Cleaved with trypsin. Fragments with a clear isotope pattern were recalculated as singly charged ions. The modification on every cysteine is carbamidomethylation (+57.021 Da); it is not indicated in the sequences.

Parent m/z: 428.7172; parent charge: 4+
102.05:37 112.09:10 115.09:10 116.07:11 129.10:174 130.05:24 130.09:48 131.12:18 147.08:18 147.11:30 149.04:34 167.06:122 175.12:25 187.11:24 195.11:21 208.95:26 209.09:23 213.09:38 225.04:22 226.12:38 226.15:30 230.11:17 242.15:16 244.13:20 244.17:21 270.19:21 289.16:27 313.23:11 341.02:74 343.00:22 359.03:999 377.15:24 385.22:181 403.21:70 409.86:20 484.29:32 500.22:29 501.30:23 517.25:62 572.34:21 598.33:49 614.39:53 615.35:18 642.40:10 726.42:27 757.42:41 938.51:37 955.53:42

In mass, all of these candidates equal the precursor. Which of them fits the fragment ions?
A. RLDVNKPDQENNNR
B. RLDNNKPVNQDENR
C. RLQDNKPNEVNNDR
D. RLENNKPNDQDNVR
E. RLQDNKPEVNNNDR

Chosen: A (RLDVNKPDQENNNR).

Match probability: 99%
Ion assignments: immonium E 102.05; immonium R-NH3 112.09; y1 175.12; b2 270.19; y2 289.16; b3 385.22; y3 403.21; b4 484.29; y4-NH3 500.22; y4 517.25; b5 598.33; b6 726.42; b8 938.51